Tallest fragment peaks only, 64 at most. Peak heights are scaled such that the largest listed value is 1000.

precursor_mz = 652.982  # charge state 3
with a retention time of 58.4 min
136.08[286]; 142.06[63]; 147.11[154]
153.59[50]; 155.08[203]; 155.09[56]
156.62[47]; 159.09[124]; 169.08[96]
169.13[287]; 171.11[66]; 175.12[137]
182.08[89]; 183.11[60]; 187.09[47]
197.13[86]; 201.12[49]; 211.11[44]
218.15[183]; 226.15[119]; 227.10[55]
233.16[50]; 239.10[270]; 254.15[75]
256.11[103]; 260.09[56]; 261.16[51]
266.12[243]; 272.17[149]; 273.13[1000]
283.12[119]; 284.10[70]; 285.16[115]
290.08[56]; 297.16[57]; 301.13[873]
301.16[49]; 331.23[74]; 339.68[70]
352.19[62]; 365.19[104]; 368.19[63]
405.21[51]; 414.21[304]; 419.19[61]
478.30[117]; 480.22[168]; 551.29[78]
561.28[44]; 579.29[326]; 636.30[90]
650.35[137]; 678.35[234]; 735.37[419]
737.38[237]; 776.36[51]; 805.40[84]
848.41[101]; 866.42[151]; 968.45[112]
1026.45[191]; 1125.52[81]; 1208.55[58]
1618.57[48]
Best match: HQVDVVGPVC(cam)ESGDFLAK
Estimated confidence: 90%
Formula: C85H133N23O28S | Theoretical neutral mass: 1955.9411 Da | Backbone bonds with an ion: 15 of 17 | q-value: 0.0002 | Precursor neutral mass: 1955.924 Da | Order taken from the database: H1-Q2, G13-D14
Fragment assignments:
136.08[286] (?); 142.06[63] (?); 147.11[154] (y1+)
153.59[50] (?); 155.08[203] (?); 155.09[56] (?)
156.62[47] (?); 159.09[124] (?); 169.08[96] (?)
169.13[287] (?); 171.11[66] (?); 175.12[137] (?)
182.08[89] (?); 183.11[60] (?); 187.09[47] (?)
197.13[86] (?); 201.12[49] (y2-NH3+); 211.11[44] (?)
218.15[183] (y2+); 226.15[119] (?); 227.10[55] (?)
233.16[50] (?); 239.10[270] (?); 254.15[75] (internal VGP)
256.11[103] (?); 260.09[56] (internal SGD); 261.16[51] (?)
266.12[243] (b2+); 272.17[149] (?); 273.13[1000] (?)
283.12[119] (?); 284.10[70] (?); 285.16[115] (?)
290.08[56] (?); 297.16[57] (?); 301.13[873] (?)
301.16[49] (?); 331.23[74] (y3+); 339.68[70] (b6++)
352.19[62] (?); 365.19[104] (b3+); 368.19[63] (b7++)
405.21[51] (?); 414.21[304] (?); 419.19[61] (?)
478.30[117] (y4+); 480.22[168] (b4+); 551.29[78] (a5+)
561.28[44] (b5-H2O+); 579.29[326] (b5+); 636.30[90] (?)
650.35[137] (y6+); 678.35[234] (b6+); 735.37[419] (b7+)
737.38[237] (y7+); 776.36[51] (?); 805.40[84] (?)
848.41[101] (y8-H2O+); 866.42[151] (y8+); 968.45[112] (?)
1026.45[191] (y9+); 1125.52[81] (y10+); 1208.55[58] (?)
1618.57[48] (?)

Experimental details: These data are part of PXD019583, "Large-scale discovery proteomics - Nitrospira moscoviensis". Sample from Nitrospira moscoviensis. Experimental condition: run type: fraction series; strain: M-1; genome: NZ_CP011801.1; material: cells; medium: NOB mineral salts medium with nitrite; setting: membrane bioreactor, steady state; extract: soluble protein fraction, high pH reversed-phase fractionated; fraction: high pH fraction 3. Proteins were proteolysed with trypsin. Data were collected on Q Exactive.